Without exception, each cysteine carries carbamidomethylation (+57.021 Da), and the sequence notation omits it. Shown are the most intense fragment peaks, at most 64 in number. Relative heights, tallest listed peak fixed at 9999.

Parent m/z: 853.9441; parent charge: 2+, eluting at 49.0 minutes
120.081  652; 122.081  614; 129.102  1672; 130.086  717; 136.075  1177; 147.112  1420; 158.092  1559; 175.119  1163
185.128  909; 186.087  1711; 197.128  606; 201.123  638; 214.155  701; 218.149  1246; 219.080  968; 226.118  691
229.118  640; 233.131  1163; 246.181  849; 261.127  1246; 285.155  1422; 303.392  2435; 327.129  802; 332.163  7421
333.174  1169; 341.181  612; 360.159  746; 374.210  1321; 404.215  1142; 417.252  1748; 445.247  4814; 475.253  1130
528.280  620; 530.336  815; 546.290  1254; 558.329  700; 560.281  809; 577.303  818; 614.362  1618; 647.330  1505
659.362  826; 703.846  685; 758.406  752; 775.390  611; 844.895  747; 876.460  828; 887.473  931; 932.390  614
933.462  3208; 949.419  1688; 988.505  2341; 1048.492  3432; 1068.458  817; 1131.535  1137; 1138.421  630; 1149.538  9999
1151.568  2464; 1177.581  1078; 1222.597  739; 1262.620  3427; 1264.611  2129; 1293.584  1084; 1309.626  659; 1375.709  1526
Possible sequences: {"IAM[Oxidation]LITDGTQTAAADAK": "fairly confident"}
Theoretical neutral mass: 1705.8557 Da | Intensity explained: 60% | Cleavages seen: 14 of 16 | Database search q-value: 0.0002 | Neutral mass: 1705.874 Da | Order taken from the database: I1-A2, G8-T9
Marked peaks: 147.11 -> y1; 218.15 -> y2; 333.17 -> y3; 404.22 -> y4; 475.25 -> y5; 546.29 -> y6; 647.33 -> y7; 775.39 -> y8; 933.46 -> y10; 1048.49 -> y11; 1149.54 -> y12; 1262.62 -> y13; 1375.71 -> y14; 185.13 -> b2; 332.16 -> b3; 445.25 -> b4; 558.33 -> b5; 129.10 -> y1-18; 130.09 -> y1-17; 201.12 -> y2-17; 528.28 -> y6-18; 1131.54 -> y12-18; 417.25 -> a4; 530.34 -> a5; 219.08 -> internal AM[Oxidation]; 233.13 -> internal M[Oxidation]L-28; 261.13 -> internal M[Oxidation]L; 374.21 -> internal M[Oxidation]LI

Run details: The proteins had been digested by trypsin. MS2 fragmentation method: HCD.